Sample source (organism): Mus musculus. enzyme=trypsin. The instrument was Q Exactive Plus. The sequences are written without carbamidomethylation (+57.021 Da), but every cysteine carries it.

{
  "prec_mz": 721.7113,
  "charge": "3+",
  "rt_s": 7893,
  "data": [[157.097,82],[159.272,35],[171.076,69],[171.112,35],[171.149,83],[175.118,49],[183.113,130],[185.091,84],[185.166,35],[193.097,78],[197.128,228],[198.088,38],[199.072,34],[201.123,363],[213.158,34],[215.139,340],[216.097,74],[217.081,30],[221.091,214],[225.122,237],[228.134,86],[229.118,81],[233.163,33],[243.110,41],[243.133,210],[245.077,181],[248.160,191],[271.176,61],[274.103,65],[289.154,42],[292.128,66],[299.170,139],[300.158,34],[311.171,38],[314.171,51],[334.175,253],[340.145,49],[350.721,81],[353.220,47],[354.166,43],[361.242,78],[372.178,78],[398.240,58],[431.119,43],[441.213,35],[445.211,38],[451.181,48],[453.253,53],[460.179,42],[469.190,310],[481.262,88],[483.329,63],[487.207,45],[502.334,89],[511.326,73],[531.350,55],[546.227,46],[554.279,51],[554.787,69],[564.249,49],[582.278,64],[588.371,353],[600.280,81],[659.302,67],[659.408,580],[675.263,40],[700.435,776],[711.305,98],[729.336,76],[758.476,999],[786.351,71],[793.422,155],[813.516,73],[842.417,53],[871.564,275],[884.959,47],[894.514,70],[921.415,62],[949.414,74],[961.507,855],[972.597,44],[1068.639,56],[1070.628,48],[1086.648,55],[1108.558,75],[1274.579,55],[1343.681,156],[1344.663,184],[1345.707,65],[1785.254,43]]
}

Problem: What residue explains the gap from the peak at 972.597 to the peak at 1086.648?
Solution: That is a gap of 114.051, so it matches asparagine (N) (residue mass 114.043).

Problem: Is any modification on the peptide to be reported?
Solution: No, none to report.

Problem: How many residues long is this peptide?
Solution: It contains 20 residues.

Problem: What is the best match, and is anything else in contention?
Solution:
- ELEDLEGYQNTIVAGGLITK (0.99)

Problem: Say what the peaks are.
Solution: a2 215.139; b2-H2O 225.122; internal VAG 228.134; b2 243.133; y2 248.160; internal AGGL 299.170; internal LEG 300.158; b3-H2O 354.166; y3 361.242; b3 372.178; b4-H2O 469.190; b4 487.207; y5 531.350; b5-H2O 582.278; y6 588.371; b5 600.280; y7 659.408; b6 729.336; y8 758.476; b7 786.351; y9 871.564; a8 921.415; b8 949.414; y10 972.597; y11-H2O 1068.639; y11 1086.648

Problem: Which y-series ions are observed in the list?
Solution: y2, y3, y5, y6, y7, y8, y9, y10 and y11.